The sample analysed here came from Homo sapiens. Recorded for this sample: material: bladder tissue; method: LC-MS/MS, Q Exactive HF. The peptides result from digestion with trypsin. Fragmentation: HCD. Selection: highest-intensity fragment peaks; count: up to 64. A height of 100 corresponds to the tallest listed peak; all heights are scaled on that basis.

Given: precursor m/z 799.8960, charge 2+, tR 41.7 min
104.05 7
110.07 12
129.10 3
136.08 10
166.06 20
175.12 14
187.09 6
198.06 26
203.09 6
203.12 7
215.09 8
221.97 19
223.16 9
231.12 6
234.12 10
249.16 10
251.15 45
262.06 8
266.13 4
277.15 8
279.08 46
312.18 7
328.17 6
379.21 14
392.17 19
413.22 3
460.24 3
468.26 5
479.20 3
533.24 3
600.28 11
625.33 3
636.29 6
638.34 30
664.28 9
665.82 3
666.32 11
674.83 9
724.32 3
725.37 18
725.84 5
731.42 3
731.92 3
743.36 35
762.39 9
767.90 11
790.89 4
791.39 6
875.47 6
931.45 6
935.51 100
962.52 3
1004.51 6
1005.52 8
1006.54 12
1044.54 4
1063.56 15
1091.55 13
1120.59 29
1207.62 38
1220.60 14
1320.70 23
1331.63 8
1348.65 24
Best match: MM(ox)LSGGAPLSPQTHR [75%]; alternatively M(ox)MLSGGAPLSPQTHR [25%]
Localization is not certain.
Protein match: Long-chain-fatty-acid--CoA ligase 4 (ACSL4, O60488) | Position in protein: 438-452 | Species: Homo sapiens
Peaks accounted for (first sequence):
104.05 7 Imm-M
110.07 12 Imm-H
129.10 3 ?
136.08 10 ?
166.06 20 ?
175.12 14 y1
187.09 6 ?
198.06 26 ?
203.09 6 ?
203.12 7 ?
215.09 8 b2-CH4SO
221.97 19 ?
223.16 9 ?
231.12 6 ?
234.12 10 ?
249.16 10 ?
251.15 45 ?
262.06 8 ?
266.13 4 ?
277.15 8 ?
279.08 46 b2
312.18 7 y2
328.17 6 b3-CH4SO
379.21 14 ?
392.17 19 b3
413.22 3 y3
460.24 3 ?
468.26 5 y8^2
479.20 3 b4
533.24 3 ?
600.28 11 b7-CH4SO
625.33 3 ?
636.29 6 a7
638.34 30 y5
664.28 9 b7
665.82 3 ?
666.32 11 ?
674.83 9 ?
724.32 3 ?
725.37 18 y6
725.84 5 ?
731.42 3 ?
731.92 3 ?
743.36 35 ?
762.39 9 ?
767.90 11 parent-CH4SO^2
790.89 4 parent-H2O^2
791.39 6 parent-H2O^2+i
875.47 6 ?
931.45 6 ?
935.51 100 y8
962.52 3 ?
1004.51 6 ?
1005.52 8 ?
1006.54 12 y9
1044.54 4 ?
1063.56 15 y10
1091.55 13 ?
1120.59 29 y11
1207.62 38 y12
1220.60 14 ?
1320.70 23 y13
1331.63 8 ?
1348.65 24 ?